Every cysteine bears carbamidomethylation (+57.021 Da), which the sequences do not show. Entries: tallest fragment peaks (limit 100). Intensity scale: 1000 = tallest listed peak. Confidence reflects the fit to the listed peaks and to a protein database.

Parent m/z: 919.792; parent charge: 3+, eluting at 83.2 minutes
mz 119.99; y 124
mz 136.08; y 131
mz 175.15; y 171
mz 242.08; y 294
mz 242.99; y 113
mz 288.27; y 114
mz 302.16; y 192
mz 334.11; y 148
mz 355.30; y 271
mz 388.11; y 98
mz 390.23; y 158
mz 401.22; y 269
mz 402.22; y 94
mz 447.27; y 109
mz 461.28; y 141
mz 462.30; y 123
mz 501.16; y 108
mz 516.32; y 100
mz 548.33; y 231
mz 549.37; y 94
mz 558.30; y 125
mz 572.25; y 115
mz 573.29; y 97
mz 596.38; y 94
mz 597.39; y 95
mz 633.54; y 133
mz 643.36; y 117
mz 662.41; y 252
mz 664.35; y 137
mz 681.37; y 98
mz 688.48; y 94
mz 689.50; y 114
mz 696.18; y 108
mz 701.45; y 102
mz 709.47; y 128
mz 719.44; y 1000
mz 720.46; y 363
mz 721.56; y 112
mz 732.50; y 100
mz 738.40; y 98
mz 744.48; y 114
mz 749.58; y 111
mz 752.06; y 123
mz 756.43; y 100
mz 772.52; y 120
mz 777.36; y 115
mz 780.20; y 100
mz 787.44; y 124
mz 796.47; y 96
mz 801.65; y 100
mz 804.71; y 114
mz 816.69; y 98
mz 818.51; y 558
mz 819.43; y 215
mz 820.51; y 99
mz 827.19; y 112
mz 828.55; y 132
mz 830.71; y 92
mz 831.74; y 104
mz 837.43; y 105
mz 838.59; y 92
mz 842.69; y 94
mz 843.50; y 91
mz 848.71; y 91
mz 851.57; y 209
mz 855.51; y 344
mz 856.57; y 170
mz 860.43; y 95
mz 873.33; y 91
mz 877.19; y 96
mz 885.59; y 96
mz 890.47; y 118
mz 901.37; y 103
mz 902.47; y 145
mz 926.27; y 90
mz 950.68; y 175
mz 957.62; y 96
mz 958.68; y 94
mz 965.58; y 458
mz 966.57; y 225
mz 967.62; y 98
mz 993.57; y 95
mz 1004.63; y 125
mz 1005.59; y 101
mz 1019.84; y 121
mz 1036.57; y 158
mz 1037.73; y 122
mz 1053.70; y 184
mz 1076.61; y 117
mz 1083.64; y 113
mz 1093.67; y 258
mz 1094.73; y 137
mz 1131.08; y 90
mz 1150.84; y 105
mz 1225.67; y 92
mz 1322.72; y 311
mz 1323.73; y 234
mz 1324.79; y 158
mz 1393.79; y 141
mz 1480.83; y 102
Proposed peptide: IQLYGLYVAQQSAGGDGAFVGNSAGASR
Match confidence: 99%
Formula: C120H185N35O40
Explained intensity: 43%
Bond coverage: 17 of 27
Protein match: Mitochondrial carrier superfamily protein (TGME49_293350, A0A125YWM7)
Taxon: Toxoplasma gondii
Order not fixed by the main ion series: I1-L3, Y4-L6, A9-Q11, A13-G14, G15-D16, G25-S27
Identified fragments: y1 (175.15), y4 (390.23), y5 (461.28), y6 (548.33), y7 (662.41), y8 (719.44), y9 (818.51), y10 (965.58), y11 (1036.57), y12 (1093.67), y14²⁺ (633.54), y16 (1393.79), y17 (1480.83), b3 (355.30), b6 (688.48), b7 (851.57), b8 (950.68), y8-H2O (701.45), y12-NH3 (1076.61), b9-NH3 (1004.63), y15 or y27²⁺ (1322.72), Y immonium (136.08), y6+i (549.37), y8+i (720.46), y9+i (819.43), y10+i (966.57), b9-NH3+i (1005.59), y11+i (1037.73), y12+i (1094.73)

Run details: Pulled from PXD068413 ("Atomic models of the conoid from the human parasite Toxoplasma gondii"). This one is from Toxoplasma gondii. Proteolysis was carried out with trypsin. Instrument: Orbitrap Eclipse. The fragment scans are low resolution (about ±0.5 m/z).